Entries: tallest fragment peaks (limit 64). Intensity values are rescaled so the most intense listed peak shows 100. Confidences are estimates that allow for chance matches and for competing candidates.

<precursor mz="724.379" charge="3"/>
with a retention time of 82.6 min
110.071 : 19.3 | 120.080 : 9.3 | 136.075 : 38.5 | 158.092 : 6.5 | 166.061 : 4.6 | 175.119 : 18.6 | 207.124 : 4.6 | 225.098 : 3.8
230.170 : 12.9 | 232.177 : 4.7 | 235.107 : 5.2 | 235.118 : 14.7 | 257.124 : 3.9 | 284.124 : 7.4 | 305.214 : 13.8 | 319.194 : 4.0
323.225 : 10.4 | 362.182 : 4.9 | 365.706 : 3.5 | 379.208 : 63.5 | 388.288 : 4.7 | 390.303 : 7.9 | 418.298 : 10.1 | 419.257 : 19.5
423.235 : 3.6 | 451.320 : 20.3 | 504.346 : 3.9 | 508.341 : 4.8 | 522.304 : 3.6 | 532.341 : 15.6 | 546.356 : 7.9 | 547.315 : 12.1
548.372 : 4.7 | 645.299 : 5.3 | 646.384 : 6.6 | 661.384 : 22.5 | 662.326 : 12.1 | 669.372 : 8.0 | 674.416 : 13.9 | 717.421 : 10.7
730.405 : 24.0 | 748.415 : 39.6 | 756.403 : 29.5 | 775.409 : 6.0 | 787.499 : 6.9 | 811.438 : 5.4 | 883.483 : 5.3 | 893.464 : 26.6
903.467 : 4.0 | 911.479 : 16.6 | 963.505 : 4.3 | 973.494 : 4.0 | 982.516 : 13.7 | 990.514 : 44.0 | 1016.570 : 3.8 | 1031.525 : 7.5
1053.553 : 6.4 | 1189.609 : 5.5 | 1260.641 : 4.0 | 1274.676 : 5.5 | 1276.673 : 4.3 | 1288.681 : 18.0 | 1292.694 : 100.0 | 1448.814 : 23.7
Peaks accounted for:
ion	m/z
y1	175.12
y3	423.24
y4	522.30
y5	669.37
y6	756.40
y7	893.46
y8	990.51
y10	1189.61
y11	1260.64
b1	419.26
b2	532.34
b3	661.38
b4	748.42
b5	911.48
b6	982.52
b7	1053.55
y1-NH3	158.09
y8-NH3	973.49
b4-H2O	730.41
a2	504.35
a5	883.48
internal-PH-CO	207.12
internal-HS	225.10
internal-YA	235.11
internal-PH	235.12
imm(H)	110.07
imm(F)	120.08
imm(Y)	136.08
whole tag	305.21
Likeliest peptide: (+304.21)-NLESYAAQPHSFVFTR
Chance of being right: 99%
Other candidates: nothing close
Modifications: a TMTpro tag on the N-terminus; Calculated mass: 2170.1132 Da; Bonds covered: 14 of 15; Measured neutral mass: 2170.115 Da
Likely co-fragmented peptide: (+304.21)-LQQLPADFGR (2+), giving y3 379.21, b2 546.36, y6 662.33, b3 674.42, y7 775.41, b4 787.50, y8 903.47, y9 1031.53

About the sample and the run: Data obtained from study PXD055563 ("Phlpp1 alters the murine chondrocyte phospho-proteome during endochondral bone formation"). The sample is from Mus musculus. Recorded for this sample: material: chondrocytes; extract: total protein (unenriched); fraction: 07. Protease for the digest: trypsin. Instrument: Orbitrap Fusion Lumos.